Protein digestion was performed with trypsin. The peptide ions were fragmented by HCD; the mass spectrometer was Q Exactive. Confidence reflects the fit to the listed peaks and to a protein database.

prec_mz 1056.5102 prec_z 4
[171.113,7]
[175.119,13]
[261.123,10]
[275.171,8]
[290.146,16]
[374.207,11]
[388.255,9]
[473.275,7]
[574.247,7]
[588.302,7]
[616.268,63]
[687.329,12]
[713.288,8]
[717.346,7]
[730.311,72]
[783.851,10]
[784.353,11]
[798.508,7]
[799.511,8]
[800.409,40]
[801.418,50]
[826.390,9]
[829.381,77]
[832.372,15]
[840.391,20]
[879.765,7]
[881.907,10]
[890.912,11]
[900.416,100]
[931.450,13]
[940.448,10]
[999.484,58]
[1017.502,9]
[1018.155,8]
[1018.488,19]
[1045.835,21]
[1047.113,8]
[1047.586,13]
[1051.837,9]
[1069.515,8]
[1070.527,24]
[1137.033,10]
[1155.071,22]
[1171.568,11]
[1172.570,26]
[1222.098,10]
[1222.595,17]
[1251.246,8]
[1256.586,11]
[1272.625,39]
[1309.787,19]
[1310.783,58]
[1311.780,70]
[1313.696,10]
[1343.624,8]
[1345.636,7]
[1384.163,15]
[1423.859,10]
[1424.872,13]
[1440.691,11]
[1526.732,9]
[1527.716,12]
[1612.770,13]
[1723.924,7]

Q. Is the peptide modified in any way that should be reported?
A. Yes, it is modified: deamidation on N7.

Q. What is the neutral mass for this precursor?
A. Evaluating 4 × (m/z − 1.00728) gives 4222.012 Da.

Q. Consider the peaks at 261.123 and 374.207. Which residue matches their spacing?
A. The peaks are 113.084 apart, matching leucine or isoleucine (L/I) with residue mass 113.084.

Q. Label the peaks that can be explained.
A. 900.416 -> y8+, 829.381 -> y7+, 730.311 -> y6+, 616.268 -> y5+, 999.484 -> y9+, 1272.625 -> y24++, 1172.570 -> y22++, 1070.527 -> y10+, 1155.071 -> b21++, 840.391 -> b15++, 1018.488 -> b28+++ iso1, 1222.595 -> y23++ iso1, 290.146 -> y2+, 1384.163 -> b25++, 832.372 -> b7+, 931.450 -> b17-H2O++, 175.119 -> y1+, 1612.770 -> b30++, 784.353 -> b14++ iso1, 1171.568 -> y11+, 890.912 -> b16++, 374.207 -> b3+, 1440.691 -> b26++, 783.851 -> b14++, 881.907 -> b16-H2O++, 940.448 -> b17++, 261.123 -> b2+, 1222.098 -> y23++, 1051.837 -> b29+++, 1526.732 -> b28++, 1069.515 -> y30+++, 713.288 -> y6-NH3+, 1018.155 -> b28+++, 1343.624 -> y13+, 717.346 -> b6+, 473.275 -> b4+, 588.302 -> b5+, 171.113 -> VA internal

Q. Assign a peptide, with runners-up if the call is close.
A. YPIVDEN[+0.9840]GKDTGEFITVATTRPETMLGDTAVAVNPNDDR, 95%

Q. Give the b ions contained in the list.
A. b2, b3, b4, b5, b6, b7, b14, b15, b16, b17, b21, b25, b26, b28, b29 and b30.

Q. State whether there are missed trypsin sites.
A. 1 missed: after K9.